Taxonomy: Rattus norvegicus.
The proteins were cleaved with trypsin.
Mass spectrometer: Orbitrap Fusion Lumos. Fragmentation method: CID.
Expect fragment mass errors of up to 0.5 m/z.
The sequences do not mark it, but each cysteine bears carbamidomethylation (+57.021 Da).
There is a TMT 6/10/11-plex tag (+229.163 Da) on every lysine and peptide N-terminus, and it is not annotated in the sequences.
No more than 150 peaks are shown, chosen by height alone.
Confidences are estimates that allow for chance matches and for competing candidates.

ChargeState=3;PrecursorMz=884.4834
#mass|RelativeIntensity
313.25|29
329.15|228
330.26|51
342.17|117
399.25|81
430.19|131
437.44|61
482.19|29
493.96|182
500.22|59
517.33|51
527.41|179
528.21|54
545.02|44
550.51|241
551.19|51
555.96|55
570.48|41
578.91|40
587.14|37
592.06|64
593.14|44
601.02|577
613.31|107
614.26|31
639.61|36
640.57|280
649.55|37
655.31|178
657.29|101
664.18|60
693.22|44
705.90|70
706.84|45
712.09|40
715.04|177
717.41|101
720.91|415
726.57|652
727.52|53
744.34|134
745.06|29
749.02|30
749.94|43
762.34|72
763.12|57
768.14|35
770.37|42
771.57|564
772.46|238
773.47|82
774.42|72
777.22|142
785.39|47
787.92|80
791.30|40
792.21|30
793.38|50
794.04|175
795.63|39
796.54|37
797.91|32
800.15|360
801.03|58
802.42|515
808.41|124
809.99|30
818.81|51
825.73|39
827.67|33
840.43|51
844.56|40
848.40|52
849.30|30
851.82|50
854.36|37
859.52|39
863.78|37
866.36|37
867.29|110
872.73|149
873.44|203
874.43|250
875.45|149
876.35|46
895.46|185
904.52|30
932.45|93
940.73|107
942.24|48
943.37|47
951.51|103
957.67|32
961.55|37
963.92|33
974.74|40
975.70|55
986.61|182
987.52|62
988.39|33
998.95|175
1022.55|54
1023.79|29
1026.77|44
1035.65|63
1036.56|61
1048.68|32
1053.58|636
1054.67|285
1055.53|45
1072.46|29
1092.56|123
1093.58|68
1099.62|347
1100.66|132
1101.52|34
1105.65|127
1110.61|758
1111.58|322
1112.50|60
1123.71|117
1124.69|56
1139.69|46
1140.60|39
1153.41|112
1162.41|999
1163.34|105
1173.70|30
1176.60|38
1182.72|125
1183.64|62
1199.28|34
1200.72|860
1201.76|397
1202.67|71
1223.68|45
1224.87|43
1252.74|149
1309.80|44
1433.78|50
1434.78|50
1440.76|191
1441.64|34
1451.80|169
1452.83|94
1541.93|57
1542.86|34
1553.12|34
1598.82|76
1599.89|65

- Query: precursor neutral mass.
  2650.428 Da, found by subtracting 1.00728 from the m/z and multiplying the difference by 3.

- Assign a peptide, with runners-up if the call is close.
  AMNLDVLLTPMLGPALDLNTPGR
Confidence in the match: firm, 99%

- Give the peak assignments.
  329.15 y3 or y6^2+, 430.19 y4, 493.96 b7^2+, 527.41 y10^2+, 550.51 b8^2+, 601.02 b9^2+, 657.29 y6, 715.04 b11^2+, 717.41 y14-18^2+, 726.57 y14^2+, 771.57 b12^2+, 777.22 y15^2+, 800.15 b13^2+, 873.44 b6, 940.73 b16^2+, 986.61 b7, 987.52 b7 M+1, 1053.58 y10, 1092.56 y11-18, 1099.62 b8, 1100.66 b8 M+1, 1110.61 y11 or y21^2+, 1162.41 b20^2+, 1182.72 b9-18, 1200.72 b9, 1201.76 b9 M+1, 1223.68 y12, 1224.87 y12 M+1, 1451.80 y14, 1452.83 y14 M+1, 1541.93 b12, 1542.86 b12 M+1, 1598.82 b13, 1599.89 b13 M+1

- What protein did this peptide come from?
  Fatty-acid amide hydrolase 1 (Faah, P97612), residues 464 to 486.

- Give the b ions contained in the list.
  b6, b7, b8, b9, b11, b12, b13, b16 and b20.